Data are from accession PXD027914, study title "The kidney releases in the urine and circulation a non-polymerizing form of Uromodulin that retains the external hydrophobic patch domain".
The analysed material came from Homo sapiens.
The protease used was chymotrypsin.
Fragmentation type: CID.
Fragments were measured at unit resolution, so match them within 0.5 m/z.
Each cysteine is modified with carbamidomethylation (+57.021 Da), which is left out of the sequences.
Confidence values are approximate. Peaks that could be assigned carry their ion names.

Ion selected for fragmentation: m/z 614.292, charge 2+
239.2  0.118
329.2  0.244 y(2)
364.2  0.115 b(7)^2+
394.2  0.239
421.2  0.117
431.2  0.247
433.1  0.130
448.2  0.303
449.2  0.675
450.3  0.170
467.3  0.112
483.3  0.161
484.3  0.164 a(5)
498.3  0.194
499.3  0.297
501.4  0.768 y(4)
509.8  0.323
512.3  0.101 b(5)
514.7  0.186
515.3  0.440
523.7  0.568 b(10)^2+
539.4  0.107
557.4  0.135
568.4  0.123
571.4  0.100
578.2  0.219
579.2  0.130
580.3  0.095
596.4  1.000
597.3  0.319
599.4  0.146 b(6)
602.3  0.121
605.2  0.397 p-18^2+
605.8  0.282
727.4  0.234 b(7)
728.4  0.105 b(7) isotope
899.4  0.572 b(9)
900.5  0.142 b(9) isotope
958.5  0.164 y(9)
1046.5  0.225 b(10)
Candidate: IRAGNSQGDFY (very strong, 99%)
Intensity explained: 38%; Cleavages seen: 6 of 10; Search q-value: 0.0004; Protein match: EGF-containing fibulin-like extracellular matrix protein 2 (EFEMP2, O95967); Specificity: one end was not made by the enzyme